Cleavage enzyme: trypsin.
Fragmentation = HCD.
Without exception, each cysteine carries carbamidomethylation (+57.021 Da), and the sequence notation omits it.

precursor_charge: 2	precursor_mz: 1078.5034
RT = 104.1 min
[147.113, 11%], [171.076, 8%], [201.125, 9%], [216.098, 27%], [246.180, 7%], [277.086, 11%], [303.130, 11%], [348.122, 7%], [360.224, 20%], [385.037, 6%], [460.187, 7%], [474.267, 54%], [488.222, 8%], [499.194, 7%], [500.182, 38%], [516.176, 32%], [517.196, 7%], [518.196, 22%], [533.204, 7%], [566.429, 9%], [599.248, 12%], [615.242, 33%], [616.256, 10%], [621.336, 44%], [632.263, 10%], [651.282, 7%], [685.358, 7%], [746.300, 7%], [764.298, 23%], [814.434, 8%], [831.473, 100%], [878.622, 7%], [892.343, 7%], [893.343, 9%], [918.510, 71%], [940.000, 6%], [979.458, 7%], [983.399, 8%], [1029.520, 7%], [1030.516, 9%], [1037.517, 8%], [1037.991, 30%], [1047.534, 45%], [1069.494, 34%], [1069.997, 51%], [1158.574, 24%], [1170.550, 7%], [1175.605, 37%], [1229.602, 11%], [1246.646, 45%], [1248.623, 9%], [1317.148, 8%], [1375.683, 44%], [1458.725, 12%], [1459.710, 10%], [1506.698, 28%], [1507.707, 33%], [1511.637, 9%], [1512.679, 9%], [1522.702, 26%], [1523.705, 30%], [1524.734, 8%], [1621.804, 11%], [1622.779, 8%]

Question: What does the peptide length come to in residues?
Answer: Residue count: 19.

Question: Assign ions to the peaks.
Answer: y1+ = 147.113, y2+ = 246.180, y3+ = 360.224, y4+ = 474.267, y5+ = 621.336, y7+ = 831.473, y8+ = 918.510, y10+ = 1175.605, y11+ = 1246.646, y12+ = 1375.683, b2+ = 216.098, b3+ = 303.130, y9-NH3+ = 1030.516, y10-NH3+ = 1158.574, y13-CH4SO+ = 1458.725, b5-NH3+ = 518.196, b7-NH3+ = 764.298, b8-NH3+ = 893.343, precursor-H2O++ = 1069.494, precursor-NH3++ = 1069.997, internal-TV = 201.125, internal-M(+15.99)E = 277.086, internal-M(+15.99)EA = 348.122

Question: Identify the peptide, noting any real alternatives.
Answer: QSSMTVM(+15.99)EAQESPLFNNVK 95%; alternatively QSSM(+15.99)TVMEAQESPLFNNVK 5%